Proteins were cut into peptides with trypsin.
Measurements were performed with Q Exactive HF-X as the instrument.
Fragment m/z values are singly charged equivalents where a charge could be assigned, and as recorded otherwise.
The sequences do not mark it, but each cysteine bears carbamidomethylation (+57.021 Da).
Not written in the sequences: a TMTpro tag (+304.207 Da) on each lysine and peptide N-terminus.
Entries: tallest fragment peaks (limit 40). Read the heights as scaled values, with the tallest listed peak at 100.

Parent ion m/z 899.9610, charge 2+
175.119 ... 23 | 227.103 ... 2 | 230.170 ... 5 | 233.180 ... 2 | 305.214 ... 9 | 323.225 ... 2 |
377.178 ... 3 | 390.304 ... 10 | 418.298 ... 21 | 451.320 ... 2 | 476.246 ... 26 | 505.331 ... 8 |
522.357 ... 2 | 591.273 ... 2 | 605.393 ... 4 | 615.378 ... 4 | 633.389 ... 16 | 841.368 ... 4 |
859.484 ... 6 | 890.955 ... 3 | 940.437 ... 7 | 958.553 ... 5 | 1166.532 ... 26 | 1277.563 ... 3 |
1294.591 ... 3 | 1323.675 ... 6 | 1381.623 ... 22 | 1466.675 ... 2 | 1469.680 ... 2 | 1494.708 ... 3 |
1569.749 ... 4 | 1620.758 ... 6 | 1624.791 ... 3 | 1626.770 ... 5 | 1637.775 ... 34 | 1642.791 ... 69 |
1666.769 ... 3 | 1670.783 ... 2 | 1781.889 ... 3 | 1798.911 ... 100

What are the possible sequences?
ISQPEVSYDVSDR, very strong, 99%

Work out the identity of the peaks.
| m/z | ion |
|---|---|
| 175.12 | y(1)+ |
| 377.18 | y(3)+ |
| 476.25 | y(4)+ |
| 591.27 | y(5)+ |
| 841.37 | y(7)+ |
| 940.44 | y(8)+ |
| 1166.53 | y(10)+ |
| 1294.59 | y(11)+ |
| 1381.62 | y(12)+ |
| 418.30 | b(1)+ |
| 505.33 | b(2)+ |
| 633.39 | b(3)+ |
| 859.48 | b(5)+ |
| 958.55 | b(6)+ |
| 1323.68 | b(9)+ |
| 1624.79 | b(12)+ |
| 1277.56 | y(11)-NH3+ |
| 615.38 | b(3)-H2O+ |
| 390.30 | a(1)+ |
| 605.39 | a(3)+ |
| 890.96 | p-H2O++ |
| 1798.91 | p+ |
| 227.10 | internal PE |
| 305.21 | tag ion |

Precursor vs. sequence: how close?
Error in ppm: +0.3 (calculated m/z 899.9608).

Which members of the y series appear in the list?
y1, y3, y4, y5, y7, y8, y10, y11 and y12.

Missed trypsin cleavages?
No.

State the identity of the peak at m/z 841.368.
Identity of m/z 841.368: y(7)+ - the last 7 residues (SYDVSDR), charge 1+.